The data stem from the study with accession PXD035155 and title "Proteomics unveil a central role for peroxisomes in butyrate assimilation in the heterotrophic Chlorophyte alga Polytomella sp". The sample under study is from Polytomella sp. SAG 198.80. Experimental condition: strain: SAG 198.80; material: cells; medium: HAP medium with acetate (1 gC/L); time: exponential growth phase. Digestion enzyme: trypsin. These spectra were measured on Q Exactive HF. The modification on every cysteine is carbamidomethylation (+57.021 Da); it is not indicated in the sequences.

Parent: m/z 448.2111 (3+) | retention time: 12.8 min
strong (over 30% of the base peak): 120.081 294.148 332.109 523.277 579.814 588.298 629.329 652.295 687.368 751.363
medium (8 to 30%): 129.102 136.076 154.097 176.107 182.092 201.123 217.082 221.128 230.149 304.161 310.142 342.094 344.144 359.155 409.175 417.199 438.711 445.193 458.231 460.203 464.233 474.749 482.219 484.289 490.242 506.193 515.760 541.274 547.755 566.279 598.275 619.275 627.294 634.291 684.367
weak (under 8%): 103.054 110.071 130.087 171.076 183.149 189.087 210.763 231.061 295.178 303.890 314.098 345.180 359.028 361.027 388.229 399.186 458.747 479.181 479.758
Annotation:
294.15 → y2
409.18 → y3
652.30 → y5
751.36 → y6
490.24 → y8^2+
547.76 → y9^2+
598.28 → y10^2+
399.19 → y10^3+
479.18 → b4
129.10 → y1-H2O
130.09 → y1-NH3
230.15 → y2-CH4SO
460.20 → y4-CH4SO
506.19 → y4-H2O
588.30 → y5-CH4SO
634.29 → y5-H2O
687.37 → y6-CH4SO
566.28 → y10-CH4SO^2+
221.13 → a2
314.10 → int TDD-H2O
332.11 → int TDD
344.14 → int DDI
359.16 → int KDD
445.19 → int TDDI
120.08 → Imm-F
Peptide call: FTDDIVKDDM[+15.9949]K
Probability: 99%
Modifications: oxidation on M10; Formula: C57H91N13O22S; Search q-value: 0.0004; Protein: Heat shock protein 70 (PPAR00522_LOCUS20718, A0A7S0YS78); Position in protein: 79-89; Neutral mass: 1341.611 Da; Order not shown by the fragments: K7-D8, M10-K11